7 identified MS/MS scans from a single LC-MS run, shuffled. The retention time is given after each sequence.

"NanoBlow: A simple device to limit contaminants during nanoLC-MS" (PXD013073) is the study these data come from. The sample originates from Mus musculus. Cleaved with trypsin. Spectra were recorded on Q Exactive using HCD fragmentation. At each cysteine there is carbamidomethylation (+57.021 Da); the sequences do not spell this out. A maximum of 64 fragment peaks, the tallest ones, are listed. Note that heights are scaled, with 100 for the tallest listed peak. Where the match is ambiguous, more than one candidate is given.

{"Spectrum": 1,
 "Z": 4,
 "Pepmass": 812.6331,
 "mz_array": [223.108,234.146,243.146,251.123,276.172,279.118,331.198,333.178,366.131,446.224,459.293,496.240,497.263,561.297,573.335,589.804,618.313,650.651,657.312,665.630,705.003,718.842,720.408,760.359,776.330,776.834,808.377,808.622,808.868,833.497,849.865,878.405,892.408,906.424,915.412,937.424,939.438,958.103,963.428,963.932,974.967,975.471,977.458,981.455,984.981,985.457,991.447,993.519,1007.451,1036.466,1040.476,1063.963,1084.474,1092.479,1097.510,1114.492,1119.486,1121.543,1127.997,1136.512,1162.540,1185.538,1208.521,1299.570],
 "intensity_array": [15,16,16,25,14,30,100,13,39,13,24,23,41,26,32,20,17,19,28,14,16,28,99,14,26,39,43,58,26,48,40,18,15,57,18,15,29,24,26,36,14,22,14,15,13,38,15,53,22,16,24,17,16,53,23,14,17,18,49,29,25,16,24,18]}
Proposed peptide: KFTQCNVEEYHDFLNSGGGACLFNKPSK
Conf.: 99%
Alternative assignments: none found
Assignments: 234.146 is y2; 243.146 is int(NK); 276.172 is b2; 331.198 is y3; 459.293 is y4; 497.263 is y8++; 561.297 is y10++; 573.335 is y5; 589.804 is y11++; 618.313 is y12++; 718.842 is y14++; 720.408 is y6; 776.330 is b12++; 776.834 is b12++ isotope; 808.377 is prec-NH3++++; 808.622 is prec-NH3++++ isotope; 808.868 is prec-NH3++++ 2nd isotope; 833.497 is y7; 849.865 is b13++; 963.428 is b15++; 963.932 is b15++ isotope; 974.967 is y18++; 975.471 is y18++ isotope; 991.447 is y26+++; 993.519 is y8; 1007.451 is b8; 1040.476 is y27+++; 1063.963 is b18++; 1092.479 is b19++; 1119.486 is b9-NH3; 1127.997 is b20++; 1136.512 is b9; 1185.538 is y21++; 1299.570 is b10
tR = 64.9 min

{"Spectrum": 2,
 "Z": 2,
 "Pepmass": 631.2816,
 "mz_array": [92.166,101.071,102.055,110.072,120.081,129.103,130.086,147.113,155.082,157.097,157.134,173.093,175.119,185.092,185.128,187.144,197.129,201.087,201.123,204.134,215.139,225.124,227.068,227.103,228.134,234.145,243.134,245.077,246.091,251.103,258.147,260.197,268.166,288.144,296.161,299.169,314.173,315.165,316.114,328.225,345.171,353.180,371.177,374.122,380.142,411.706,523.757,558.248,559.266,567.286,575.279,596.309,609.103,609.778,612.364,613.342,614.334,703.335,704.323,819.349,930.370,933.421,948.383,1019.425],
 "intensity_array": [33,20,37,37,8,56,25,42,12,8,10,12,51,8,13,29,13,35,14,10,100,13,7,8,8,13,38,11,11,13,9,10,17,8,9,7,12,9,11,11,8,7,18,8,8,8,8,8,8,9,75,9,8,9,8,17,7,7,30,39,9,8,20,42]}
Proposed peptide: ELAEDEPSTDR
Conf.: 99%
Alternative assignments: none found
Assignments: 102.055 is a1; 157.097 is int(PS-CO); 157.134 is int(LA-CO); 173.093 is int(AE-CO); 175.119 is y1; 185.092 is int(PS); 185.128 is int(LA); 201.087 is int(AE); 215.139 is a2; 225.124 is b2-H2O; 227.068 is int(ED-H2O); 227.103 is int(EP); 243.134 is b2; 245.077 is int(ED); 288.144 is y5++; 296.161 is b3-H2O; 314.173 is b3; 316.114 is int(AED); 374.122 is int(EDE); 558.248 is b5; 575.279 is y5; 704.323 is y6; 819.349 is y7; 948.383 is y8; 1019.425 is y9
tR = 22.0 min

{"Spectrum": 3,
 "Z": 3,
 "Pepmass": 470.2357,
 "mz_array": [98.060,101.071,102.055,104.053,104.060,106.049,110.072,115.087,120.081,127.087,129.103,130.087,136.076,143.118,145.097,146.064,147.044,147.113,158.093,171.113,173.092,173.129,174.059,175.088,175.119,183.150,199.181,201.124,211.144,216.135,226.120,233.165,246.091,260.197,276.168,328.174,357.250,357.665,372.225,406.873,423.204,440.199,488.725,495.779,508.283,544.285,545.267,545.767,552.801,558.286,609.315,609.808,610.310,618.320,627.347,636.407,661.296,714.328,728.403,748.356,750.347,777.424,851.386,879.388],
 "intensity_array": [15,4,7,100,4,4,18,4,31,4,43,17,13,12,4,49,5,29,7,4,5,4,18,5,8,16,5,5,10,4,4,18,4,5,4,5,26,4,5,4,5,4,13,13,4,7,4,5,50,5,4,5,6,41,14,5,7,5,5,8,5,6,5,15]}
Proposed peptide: [+42.0106]-MMNGRPGHEPLK
Conf.: 99%
Alternative assignments: none found
Assignments: 102.055 is imm E; 104.053 is imm M; 110.072 is imm H; 129.103 is y1-H2O; 130.087 is y1-NH3; 146.064 is a1; 147.113 is y1; 174.059 is b1; 183.150 is int(PL-CO); 211.144 is int(PL); 246.091 is int(MN); 260.197 is y2; 328.174 is int(NGR); 357.250 is y3; 495.779 is y9++; 544.285 is y10-NH3++; 552.801 is y10++; 609.315 is y11-H2O++; 609.808 is y11-NH3++; 610.310 is y11-NH3++ isotope; 618.320 is y11++; 777.424 is y7
tR = 33.1 min

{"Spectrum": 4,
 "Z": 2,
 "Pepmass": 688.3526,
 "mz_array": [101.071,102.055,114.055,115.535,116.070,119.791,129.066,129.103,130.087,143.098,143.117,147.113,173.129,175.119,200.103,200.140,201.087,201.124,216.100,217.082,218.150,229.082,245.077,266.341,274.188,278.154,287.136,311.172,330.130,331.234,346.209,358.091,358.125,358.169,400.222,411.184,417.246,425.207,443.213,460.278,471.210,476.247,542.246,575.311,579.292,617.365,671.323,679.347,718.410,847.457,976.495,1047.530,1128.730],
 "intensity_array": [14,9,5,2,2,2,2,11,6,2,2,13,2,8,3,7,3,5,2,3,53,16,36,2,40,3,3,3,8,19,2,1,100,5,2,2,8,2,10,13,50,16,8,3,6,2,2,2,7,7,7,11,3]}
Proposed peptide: LSQAEETTVAQAK
Conf.: 90%
Alternative assignments: none found
Assignments: 101.071 is imm Q; 102.055 is imm E; 129.103 is y1-H2O; 130.087 is y1-NH3; 147.113 is y1; 173.129 is a2; 200.140 is y2-H2O; 201.124 is b2; 218.150 is y2; 287.136 is int(SQA); 311.172 is b3-H2O; 330.130 is int(AEE); 346.209 is y3; 400.222 is b4; 417.246 is y4; 579.292 is y11-H2O++; 617.365 is y6; 679.347 is prec-H2O++; 718.410 is y7; 847.457 is y8; 976.495 is y9; 1047.530 is y10
tR = 26.4 min

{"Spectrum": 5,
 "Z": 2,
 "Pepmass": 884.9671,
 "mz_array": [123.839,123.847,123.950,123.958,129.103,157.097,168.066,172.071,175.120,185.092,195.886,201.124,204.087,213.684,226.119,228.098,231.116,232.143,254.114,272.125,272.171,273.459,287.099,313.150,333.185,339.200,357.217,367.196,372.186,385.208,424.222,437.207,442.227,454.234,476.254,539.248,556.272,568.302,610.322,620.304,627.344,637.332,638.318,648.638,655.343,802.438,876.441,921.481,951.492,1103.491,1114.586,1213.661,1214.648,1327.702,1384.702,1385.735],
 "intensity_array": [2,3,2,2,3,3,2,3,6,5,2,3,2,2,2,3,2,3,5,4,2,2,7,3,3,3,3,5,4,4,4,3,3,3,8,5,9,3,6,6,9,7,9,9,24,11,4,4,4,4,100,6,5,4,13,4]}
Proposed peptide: SPSLGNVPNTPASTISAR
Conf.: 99%
Alternative assignments: none found
Assignments: 157.097 is a2; 172.071 is int(GN); 175.120 is y1; 185.092 is b2; 201.124 is int(SL); 254.114 is b3-H2O; 272.125 is b3; 313.150 is int(PNT); 333.185 is y3; 367.196 is b4-H2O; 372.186 is int(SLGN); 385.208 is b4; 424.222 is b5-H2O; 442.227 is b5; 539.248 is b6-NH3; 556.272 is b6; 627.344 is a7; 637.332 is b7-H2O; 638.318 is b7-NH3; 655.343 is b7; 802.438 is y8; 876.441 is prec-NH3++; 1114.586 is y11; 1213.661 is y12; 1327.702 is y13; 1384.702 is y14
tR = 54.5 min

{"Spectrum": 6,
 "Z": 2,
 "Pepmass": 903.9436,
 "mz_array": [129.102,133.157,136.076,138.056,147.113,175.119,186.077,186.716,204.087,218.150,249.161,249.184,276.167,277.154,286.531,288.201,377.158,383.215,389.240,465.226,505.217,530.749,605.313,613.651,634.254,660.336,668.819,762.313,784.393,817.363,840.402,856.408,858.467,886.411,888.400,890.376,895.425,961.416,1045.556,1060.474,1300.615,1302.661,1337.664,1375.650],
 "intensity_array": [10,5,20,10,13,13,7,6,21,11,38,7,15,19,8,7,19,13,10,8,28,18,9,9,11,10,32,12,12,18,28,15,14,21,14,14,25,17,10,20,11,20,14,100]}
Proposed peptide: [-17.0265]-QQHQEQQALQQSATAK
Conf.: 99%
Alternative assignments: none found
Assignments: 129.102 is y1-H2O; 147.113 is y1; 218.150 is y2; 377.158 is b3; 505.217 is b4; 605.313 is y6; 634.254 is b5; 762.313 is b6; 784.393 is y14++; 890.376 is b7; 895.425 is prec-NH3++; 961.416 is b8; 1045.556 is y10; 1302.661 is y12
tR = 27.2 min

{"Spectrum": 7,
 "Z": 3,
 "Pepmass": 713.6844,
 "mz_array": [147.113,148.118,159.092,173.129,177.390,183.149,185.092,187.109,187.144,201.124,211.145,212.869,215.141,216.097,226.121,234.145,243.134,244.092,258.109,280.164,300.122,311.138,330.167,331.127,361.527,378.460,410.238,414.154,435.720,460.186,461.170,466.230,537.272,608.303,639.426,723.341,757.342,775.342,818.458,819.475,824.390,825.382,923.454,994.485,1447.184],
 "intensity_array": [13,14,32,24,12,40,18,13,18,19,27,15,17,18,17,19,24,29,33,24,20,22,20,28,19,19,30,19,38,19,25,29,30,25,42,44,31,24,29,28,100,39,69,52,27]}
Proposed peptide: QDSFPISLEQAVTDAAMTSK
Conf.: 99%
Alternative assignments: none found
Assignments: 147.113 is y1; 159.092 is y3-H2O++; 173.129 is int(IS-CO); 183.149 is int(PI-CO); 201.124 is int(IS); 211.145 is int(PI); 215.141 is int(LE-CO); 216.097 is a2; 234.145 is y2; 243.134 is int(LE); 244.092 is b2; 258.109 is int(EQ); 330.167 is int(SLE); 331.127 is b3; 460.186 is b4-H2O; 461.170 is b4-NH3; 466.230 is y4; 537.272 is y5; 608.303 is y6; 723.341 is y7; 757.342 is b7-H2O; 824.390 is y8; 923.454 is y9; 994.485 is y10
tR = 96.8 min